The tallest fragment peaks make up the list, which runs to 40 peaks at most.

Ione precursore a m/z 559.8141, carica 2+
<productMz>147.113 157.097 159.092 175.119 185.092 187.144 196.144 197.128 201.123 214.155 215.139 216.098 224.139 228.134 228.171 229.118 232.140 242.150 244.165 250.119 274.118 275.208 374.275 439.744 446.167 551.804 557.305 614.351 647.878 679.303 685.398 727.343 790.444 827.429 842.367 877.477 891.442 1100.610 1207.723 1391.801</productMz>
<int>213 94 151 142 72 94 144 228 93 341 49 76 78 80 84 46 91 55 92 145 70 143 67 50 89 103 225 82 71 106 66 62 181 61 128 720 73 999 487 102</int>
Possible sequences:
- QISWTEVKK (99%)
Mods: none | Calculated mass: 1117.6132 Da | Intensity explained: 32% | Bond coverage: 5 of 8 | Observed mass: 1117.614 Da | Residues the ladder does not order: Q1-I2, W4-E6
Peaks accounted for: 147.113 -> y1+ | 159.092 -> imm. W | 214.155 -> a2+ | 224.139 -> b2-H2O+ | 242.150 -> b2+ | 275.208 -> y2+ | 374.275 -> y3+ | 727.343 -> b6-H2O+ | 790.444 -> y6+ | 877.477 -> y7+

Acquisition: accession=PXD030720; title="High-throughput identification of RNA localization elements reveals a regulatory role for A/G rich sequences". This one is from Mus musculus. Desthiobiotinylated in vitro transcribed RNA probes on streptavidin beads incubated with differentiated CAD or N2a cell lysate; eluates TCA-precipitated, microwave-assisted trypsin digestion; nanoAcquity UPLC with Q Exactive, HCD; MaxQuant label-free. Experimental condition: material: RNA pull-down eluate from differentiated neuronal cell lysate; extract: desthiobiotinylated RNA affinity purification. The protein sample was treated with trypsin for digestion. Mass spectrometer: Q Exactive HF. Fragments with a clear isotope pattern were recalculated as singly charged ions.